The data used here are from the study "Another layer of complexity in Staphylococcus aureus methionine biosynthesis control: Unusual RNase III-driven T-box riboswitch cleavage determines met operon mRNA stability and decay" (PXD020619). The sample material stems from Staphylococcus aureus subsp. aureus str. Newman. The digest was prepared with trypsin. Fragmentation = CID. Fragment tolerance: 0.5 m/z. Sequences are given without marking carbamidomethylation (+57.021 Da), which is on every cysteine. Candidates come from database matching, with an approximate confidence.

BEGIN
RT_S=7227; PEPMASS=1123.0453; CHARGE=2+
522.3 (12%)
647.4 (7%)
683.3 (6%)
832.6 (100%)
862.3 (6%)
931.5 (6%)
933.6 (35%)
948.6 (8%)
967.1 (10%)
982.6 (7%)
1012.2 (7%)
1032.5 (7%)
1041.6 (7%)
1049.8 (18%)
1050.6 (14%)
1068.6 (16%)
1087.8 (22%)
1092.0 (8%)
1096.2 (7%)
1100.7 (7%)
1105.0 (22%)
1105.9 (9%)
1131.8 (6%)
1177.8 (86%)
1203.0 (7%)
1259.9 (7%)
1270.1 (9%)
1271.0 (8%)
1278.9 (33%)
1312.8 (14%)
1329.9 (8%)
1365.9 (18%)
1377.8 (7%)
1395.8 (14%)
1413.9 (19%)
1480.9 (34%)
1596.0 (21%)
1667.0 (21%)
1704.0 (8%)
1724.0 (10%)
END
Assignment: YISSQADN(deam)STPFTPNVSLFR, confident
PTMs: deamidation on N8
Theoretical neutral mass: 2244.0699 Da
Precursor mass error: +2.7 ppm
Share of listed intensity explained: 66%
Bond coverage: 10 of 19
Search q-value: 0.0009
Protein's organism: Staphylococcus aureus
Observed mass: 2244.076 Da
Residues the ladder does not order: I2-Q5, P11-F12, P14-V16, S17-R20
Identified fragments: y4 at 522.3; y7 at 832.6; y8 at 933.6; y19^2+ at 1041.6; b10 at 1068.6; y10 at 1177.8; y11 at 1278.9; b12 at 1312.8; y12 at 1365.9; b13-H2O at 1395.8; b13 at 1413.9; y13 at 1480.9; y14 at 1596.0; y15 at 1667.0; b16 at 1724.0